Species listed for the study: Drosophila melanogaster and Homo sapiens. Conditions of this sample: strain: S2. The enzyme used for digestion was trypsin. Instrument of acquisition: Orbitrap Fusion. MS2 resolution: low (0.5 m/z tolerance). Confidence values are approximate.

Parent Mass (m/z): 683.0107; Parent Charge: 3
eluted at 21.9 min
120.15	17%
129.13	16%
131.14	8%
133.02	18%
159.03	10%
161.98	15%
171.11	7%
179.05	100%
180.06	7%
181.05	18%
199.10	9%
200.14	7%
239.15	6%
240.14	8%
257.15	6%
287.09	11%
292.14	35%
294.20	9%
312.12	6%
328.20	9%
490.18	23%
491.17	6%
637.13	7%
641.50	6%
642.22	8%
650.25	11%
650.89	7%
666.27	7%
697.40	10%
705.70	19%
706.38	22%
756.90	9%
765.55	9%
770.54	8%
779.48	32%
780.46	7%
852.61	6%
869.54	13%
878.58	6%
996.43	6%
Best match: SAQKPLKVDDEAQFPTLC[+57.0215]
Confidence: 90%
Elemental formula: C89H143N23O30S; Monoisotopic mass: 2046.0092 Da; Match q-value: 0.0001
Assignments:
120.15	17% (Imm-F)
129.13	16% (none)
131.14	8% (a2)
133.02	18% (none)
159.03	10% (b2)
161.98	15% (y1-NH3)
171.11	7% (none)
179.05	100% (y1)
180.06	7% (none)
181.05	18% (none)
199.10	9% (none)
200.14	7% (none)
239.15	6% (none)
240.14	8% (none)
257.15	6% (none)
287.09	11% (b3)
292.14	35% (y2)
294.20	9% (none)
312.12	6% (none)
328.20	9% (none)
490.18	23% (y4)
491.17	6% (y4 13C)
637.13	7% (none)
641.50	6% (none)
642.22	8% (b12++)
650.25	11% (none)
650.89	7% (none)
666.27	7% (none)
697.40	10% (none)
705.70	19% (b13++)
706.38	22% (none)
756.90	9% (none)
765.55	9% (none)
770.54	8% (b14-H2O++)
779.48	32% (b14++)
780.46	7% (none)
852.61	6% (b8)
869.54	13% (b16-H2O++)
878.58	6% (b16++)
996.43	6% (none)